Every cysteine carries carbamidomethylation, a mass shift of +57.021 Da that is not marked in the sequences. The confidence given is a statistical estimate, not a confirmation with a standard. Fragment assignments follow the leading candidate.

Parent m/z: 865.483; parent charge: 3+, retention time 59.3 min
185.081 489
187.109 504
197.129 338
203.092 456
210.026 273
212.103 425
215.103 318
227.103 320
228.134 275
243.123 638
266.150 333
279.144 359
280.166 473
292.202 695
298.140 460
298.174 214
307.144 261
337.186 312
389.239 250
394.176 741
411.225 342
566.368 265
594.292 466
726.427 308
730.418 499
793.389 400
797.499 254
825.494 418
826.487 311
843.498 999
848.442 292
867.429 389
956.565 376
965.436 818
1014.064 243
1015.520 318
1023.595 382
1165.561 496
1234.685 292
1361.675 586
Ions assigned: b2-H2O = 197.129; internal-VPT-H2O = 280.166; internal-VPT = 298.174; y3 = 389.239; b7 = 726.427; y6 = 730.418; a8 = 797.499; b8 = 825.494; y7 = 843.498; y8 = 956.565; b10 = 1023.595; b12 = 1234.685
Proposed sequence: LTGNAIRVPTPNVSM[+15.9949]AILNLNLEK
Match probability: 90%
Alternatives: none
Chemical formula: C113H196N32O35S
Monoisotopic mass: 2593.4262 Da
Bond coverage: 8 of 23
Stretches of unproven order: L1-R7, P9-T10, P11-N12, V13-A16, N19-N21, L22-K24

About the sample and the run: The enzyme used for digestion was trypsin. Instrument = Q Exactive HF; fragmentation = HCD.